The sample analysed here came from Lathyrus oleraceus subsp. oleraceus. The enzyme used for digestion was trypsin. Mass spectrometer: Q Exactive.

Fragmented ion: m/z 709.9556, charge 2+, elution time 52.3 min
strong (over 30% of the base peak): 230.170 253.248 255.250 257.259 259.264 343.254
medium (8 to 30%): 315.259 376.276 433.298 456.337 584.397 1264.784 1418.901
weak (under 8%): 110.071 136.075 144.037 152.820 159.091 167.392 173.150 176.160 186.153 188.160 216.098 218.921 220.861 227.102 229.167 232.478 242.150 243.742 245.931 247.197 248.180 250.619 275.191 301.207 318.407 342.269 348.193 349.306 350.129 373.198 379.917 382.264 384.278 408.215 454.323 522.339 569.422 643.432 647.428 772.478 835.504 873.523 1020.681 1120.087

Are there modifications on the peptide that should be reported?
Yes; a TMT 6/10/11-plex tag on the N-terminus and a TMT 6/10/11-plex tag on K9.

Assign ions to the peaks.
230.170 is intact tag, 315.259 is a1, 343.254 is b1, 376.276 is y1, 433.298 is y2, 456.337 is b2, 584.397 is b3, 647.428 is y4, 772.478 is b5, 835.504 is y6, 873.523 is b6, 1418.901 is prec

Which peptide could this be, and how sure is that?
[+229.1629]-LLQSTTIGK[+229.1629] (99%)